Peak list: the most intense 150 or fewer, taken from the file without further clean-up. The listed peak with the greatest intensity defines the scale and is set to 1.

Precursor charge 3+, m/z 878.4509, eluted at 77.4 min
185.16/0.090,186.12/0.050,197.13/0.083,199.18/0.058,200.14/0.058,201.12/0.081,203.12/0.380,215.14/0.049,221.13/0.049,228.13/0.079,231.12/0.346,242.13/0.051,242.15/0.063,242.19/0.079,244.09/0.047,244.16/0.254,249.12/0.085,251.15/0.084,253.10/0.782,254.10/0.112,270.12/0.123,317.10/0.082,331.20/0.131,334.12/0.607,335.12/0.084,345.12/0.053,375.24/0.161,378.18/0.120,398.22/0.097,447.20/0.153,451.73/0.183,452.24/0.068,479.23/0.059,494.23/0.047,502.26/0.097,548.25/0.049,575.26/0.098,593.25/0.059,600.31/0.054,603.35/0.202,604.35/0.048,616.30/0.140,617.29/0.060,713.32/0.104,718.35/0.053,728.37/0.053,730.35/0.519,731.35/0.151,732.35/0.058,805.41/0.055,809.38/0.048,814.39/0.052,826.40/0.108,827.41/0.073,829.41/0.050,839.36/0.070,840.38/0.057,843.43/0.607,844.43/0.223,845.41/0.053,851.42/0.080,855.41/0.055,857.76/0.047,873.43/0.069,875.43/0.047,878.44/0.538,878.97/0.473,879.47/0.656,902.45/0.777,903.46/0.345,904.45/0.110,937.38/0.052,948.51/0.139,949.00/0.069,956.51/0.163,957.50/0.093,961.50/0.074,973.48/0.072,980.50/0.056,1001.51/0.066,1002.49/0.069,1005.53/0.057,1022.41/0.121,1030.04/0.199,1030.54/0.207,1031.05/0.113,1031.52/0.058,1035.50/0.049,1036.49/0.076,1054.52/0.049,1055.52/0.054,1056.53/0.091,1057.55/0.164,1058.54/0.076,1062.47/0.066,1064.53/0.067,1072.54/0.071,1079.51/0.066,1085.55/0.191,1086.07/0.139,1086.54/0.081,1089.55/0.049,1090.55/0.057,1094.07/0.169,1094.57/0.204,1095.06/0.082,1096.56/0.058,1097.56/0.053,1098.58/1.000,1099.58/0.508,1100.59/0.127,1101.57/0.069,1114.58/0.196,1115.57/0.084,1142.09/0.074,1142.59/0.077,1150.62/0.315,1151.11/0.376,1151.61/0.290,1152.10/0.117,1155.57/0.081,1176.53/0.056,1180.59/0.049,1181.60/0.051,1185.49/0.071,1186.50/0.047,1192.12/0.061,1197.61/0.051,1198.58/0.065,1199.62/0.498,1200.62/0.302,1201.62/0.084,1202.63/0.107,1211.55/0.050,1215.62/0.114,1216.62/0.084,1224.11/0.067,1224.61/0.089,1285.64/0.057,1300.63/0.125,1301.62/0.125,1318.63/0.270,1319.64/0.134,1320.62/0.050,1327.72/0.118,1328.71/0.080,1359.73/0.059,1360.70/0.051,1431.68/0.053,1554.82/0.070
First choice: WM(+15.99)IQYNNLNLKTPVPSDIDISR
P(correct): 0.99
Mods: oxidation on M2
Molecular formula: C117H185N31O36S
Calculated monoisotopic mass: 2632.3319 Da
From protein: C-1-tetrahydrofolate synthase, cytoplasmic (MTHFD1, P11586)
Position in protein: 303-324
Measured neutral mass: 2632.331 Da
Order taken from the database: N6-L8, N9-L10, S16-D17, I20-R22
Annotated peaks:
mz,ion
1098.58,y10+
902.45,y8+
334.12,b2+
1099.58,y10+ isotope
1199.62,y11+
1151.11,y20++ isotope
903.46,y8+ isotope
1150.62,y20++
1200.62,y11+ isotope
1151.61,y20++ 2nd isotope
1030.54,y18++ isotope
1094.57,y19++ isotope
603.35,y5+
1030.04,y18++
1085.55,y19-NH3++
451.73,y8++
1094.07,y19++
375.24,y3+
447.20,b3+
948.51,y17++
1100.59,y10+ 2nd isotope
270.12,b2-CH4SO+
1327.72,y12+
1152.10,y20++ 3rd isotope
1215.62,y21-NH3++
1031.05,y18++ 2nd isotope
1202.63,y11+ 3rd isotope
575.26,b4+
1224.61,y21++ isotope
1201.62,y11+ 2nd isotope
335.12,b2+ isotope
1328.71,y12+ isotope
1142.59,y20-NH3++ isotope
1142.09,y20-NH3++
1072.54,b18++
1554.82,y14+
452.24,y8++ isotope
1224.11,y21++
1062.47,b8-NH3+
1079.51,b8+
1001.51,y9+
1176.53,b9-NH3+
805.41,y7+
600.31,y11++
1181.60,y11-H2O+
604.35,y5+ isotope

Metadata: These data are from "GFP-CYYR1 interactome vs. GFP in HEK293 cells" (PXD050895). The material is from Homo sapiens. Experimental condition: strain: HEK293; material: cell lysate; extract: GFP-Trap affinity pull-down. The peptides result from digestion with trypsin. For these measurements the instrument was Q Exactive HF-X and fragmentation was done by HCD.